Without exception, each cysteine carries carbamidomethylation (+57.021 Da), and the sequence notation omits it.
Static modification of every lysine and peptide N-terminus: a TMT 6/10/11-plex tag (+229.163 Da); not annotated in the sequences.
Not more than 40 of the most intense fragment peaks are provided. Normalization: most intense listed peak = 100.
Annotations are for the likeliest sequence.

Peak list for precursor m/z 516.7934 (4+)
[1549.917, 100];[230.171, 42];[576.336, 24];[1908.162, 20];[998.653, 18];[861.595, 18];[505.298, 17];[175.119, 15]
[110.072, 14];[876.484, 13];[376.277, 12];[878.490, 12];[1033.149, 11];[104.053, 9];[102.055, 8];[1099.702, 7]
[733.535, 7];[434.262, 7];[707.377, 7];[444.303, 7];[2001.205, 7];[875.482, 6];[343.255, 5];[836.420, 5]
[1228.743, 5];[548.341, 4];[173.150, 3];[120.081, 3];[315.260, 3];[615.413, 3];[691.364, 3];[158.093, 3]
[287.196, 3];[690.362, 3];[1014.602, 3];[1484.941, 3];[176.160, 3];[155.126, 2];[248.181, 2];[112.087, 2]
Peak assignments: y1 376.28 | y2 733.54 | y3 861.60 | y4 998.65 | y5 1099.70 | y6 1228.74 | b1 287.20 | b2 434.26 | b3 505.30 | b4 576.34 | b5 707.38 | b6 836.42 | a4 548.34 | imm E 102.06 | imm M 104.05 | imm H 110.07 | imm F 120.08 | cleaved tag 230.17
Sequences that fit:
1) GFAAMEETHQKK: 0.99
Molecular formula: C83[13C]12H153N20[15N]3O25S
Error: +0.1 ppm
Explained intensity: 48%
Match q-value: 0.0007
Source protein: Myosin phosphatase Rho-interacting protein (MPRIP, Q6WCQ1)
Protein positions: 727-738
Observed mass: 2063.144 Da
Stretches of unproven order: none

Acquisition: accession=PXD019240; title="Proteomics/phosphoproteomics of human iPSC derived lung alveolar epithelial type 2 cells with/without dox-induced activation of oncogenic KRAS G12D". Sample: Homo sapiens. Conditions of this sample: strain: iPSC line with NKX2-1 GFP and SFTPC tdTomato reporters; material: iPSC-derived alveolar epithelial type 2 cells; genotype: doxycycline-inducible KRAS G12D in AAVS1; extract: whole proteome; tmt mix: doxycycline vs vehicle. Enzymatic digestion was performed using trypsin. Instrument | Q Exactive HF-X. Fragment peaks have been charge-reduced to 1+ wherever their charge could be determined.